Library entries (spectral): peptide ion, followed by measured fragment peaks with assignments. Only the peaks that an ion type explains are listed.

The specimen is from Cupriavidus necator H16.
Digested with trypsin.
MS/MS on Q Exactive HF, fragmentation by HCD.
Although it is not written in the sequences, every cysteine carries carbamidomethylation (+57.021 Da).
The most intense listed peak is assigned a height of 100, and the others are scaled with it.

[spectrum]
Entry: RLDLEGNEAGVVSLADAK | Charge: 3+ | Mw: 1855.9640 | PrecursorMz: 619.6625
129.102:33% "y1-H2O"
218.150:26% "y2"
334.176:47% "b6-NH3(2+)"
464.230:44% "b8(2+)"
498.304:19% "b4"
604.330:72% "y6"
627.347:42% "b5"
684.369:24% "b6"
703.399:100% "y7"
798.411:58% "b7"
859.488:77% "y9"
927.453:58% "b8"
930.526:25% "y10"
1055.512:78% "b10"
Confidence: 99%

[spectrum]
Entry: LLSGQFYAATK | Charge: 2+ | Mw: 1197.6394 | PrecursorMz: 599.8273
84.045:6% "immonium Q-NH3"
84.081:4% "immonium K-NH3"
86.097:100% "immonium L/I"
101.071:7% "immonium Q"
120.081:4% "immonium F"
129.102:7% "y1-H2O"
130.086:4% "y1-NH3"
136.076:8% "immonium Y"
147.113:8% "y1"
173.129:3% "internal LS-CO"
199.181:79% "a2"
201.124:4% "internal LS"
227.176:25% "b2"
248.161:5% "y2"
273.119:5% "internal SGQ"
314.208:3% "b3"
319.198:7% "y3"
390.235:10% "y4"
420.189:3% "internal SGQF"
553.298:10% "y5"
700.367:14% "y6"
828.424:3% "y7"
885.448:12% "y8"
954.469:4% "y9-H2O"
972.479:62% "y9"
1085.562:6% "y10"
Confidence: 99%

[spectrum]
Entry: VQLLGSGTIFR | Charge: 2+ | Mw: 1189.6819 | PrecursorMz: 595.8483
86.097:30% "immonium L/I"
120.081:5% "immonium F"
175.119:14% "y1"
197.129:5% "internal TI-H2O"
200.140:5% "a2"
211.108:22% "b2-NH3"
214.155:4% "internal QL-CO"
215.139:18% "internal TI"
228.134:100% "b2"
242.151:4% "internal QL"
341.219:36% "b3"
537.308:6% "y10-H2O(2+)"
593.341:9% "y5"
680.373:12% "y6"
737.394:77% "y7"
850.478:60% "y8"
963.563:84% "y9"
1074.596:4% "y10-NH3"
Confidence: 99%

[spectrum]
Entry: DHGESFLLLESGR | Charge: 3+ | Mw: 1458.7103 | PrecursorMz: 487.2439
110.072:15% "immonium H"
120.081:72% "immonium F"
158.092:12% "y1-NH3"
175.119:43% "y1"
253.093:15% "b2"
319.172:45% "y3"
448.215:94% "y4"
526.190:16% "b5"
561.299:100% "y5"
655.247:36% "b6-H2O"
673.258:58% "b6"
674.383:47% "y6"
758.345:14% "a7"
786.342:66% "b7"
899.429:23% "b8"
Confidence: 99%

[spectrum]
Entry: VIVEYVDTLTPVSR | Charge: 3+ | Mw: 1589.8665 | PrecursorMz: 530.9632
136.076:12% "immonium Y"
169.134:6% "internal PV-CO"
175.119:14% "y1"
185.165:50% "a2"
187.144:5% "internal TL-CO"
197.129:4% "internal PV"
201.124:7% "internal VE-CO"
213.160:29% "b2"
215.139:6% "internal TL"
229.118:18% "internal VE"
229.640:30% "y4(2+)"
262.151:8% "y2"
280.164:8% "y5(2+)"
293.113:5% "internal EY"
312.228:5% "b3"
361.219:11% "y3"
378.166:4% "internal YVD"
392.181:13% "internal VEY"
441.244:4% "y4-NH3"
441.274:9% "b4"
458.272:100% "y4"
491.250:7% "internal VEYV"
505.265:4% "internal IVEY"
559.320:46% "y5"
604.335:11% "b5"
672.405:11% "y6"
703.403:5% "b6"
755.441:4% "y7-H2O"
773.451:7% "y7"
818.430:4% "b7"
870.468:11% "y8-H2O"
888.479:12% "y8"
901.468:5% "b8-H2O"
919.480:4% "b8"
969.535:5% "y9-H2O"
Confidence: 99%